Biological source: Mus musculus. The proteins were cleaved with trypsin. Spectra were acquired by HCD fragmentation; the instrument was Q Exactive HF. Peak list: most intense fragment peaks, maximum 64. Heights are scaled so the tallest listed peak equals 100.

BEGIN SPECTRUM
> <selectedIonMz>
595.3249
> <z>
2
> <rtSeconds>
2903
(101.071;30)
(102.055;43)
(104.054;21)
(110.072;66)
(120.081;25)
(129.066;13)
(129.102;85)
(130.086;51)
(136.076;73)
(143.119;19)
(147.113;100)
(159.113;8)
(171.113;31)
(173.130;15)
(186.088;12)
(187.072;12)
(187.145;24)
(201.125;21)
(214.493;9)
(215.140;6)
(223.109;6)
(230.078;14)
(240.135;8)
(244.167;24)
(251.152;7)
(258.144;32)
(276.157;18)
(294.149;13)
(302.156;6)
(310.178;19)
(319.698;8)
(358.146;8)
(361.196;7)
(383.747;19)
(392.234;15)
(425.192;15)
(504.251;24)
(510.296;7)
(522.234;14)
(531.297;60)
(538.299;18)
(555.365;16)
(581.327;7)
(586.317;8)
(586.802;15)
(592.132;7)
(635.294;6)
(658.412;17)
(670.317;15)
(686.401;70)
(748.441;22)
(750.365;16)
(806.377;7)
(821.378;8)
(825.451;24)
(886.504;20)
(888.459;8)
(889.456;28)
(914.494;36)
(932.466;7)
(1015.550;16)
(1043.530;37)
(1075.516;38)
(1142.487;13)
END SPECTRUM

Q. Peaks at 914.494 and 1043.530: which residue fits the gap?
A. Here the gap is 129.036, a match for glutamate (E) with its residue mass of 129.043.

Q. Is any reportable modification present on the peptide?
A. No.

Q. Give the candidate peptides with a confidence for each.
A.
- LRSVVMPMEK - confident

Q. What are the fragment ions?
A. 147.113 -> y1, 129.102 -> y1-H2O, 686.401 -> b6, 130.086 -> y1-NH3, 102.055 -> imm. E, 1043.530 -> b9, 914.494 -> b8, 258.144 -> y2-H2O, 504.251 -> y4, 104.054 -> imm. M, 886.504 -> a8, 276.157 -> y2, 658.412 -> a6, 1015.550 -> a9, 555.365 -> b5, 586.802 -> precursor-NH3 2+, 392.234 -> b7 2+, 586.317 -> precursor-H2O 2+, 358.146 -> internal PME, 635.294 -> y5

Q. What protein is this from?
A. Rab GTPase-binding effector protein 1 (Rabep1, O35551), residues 184 to 193.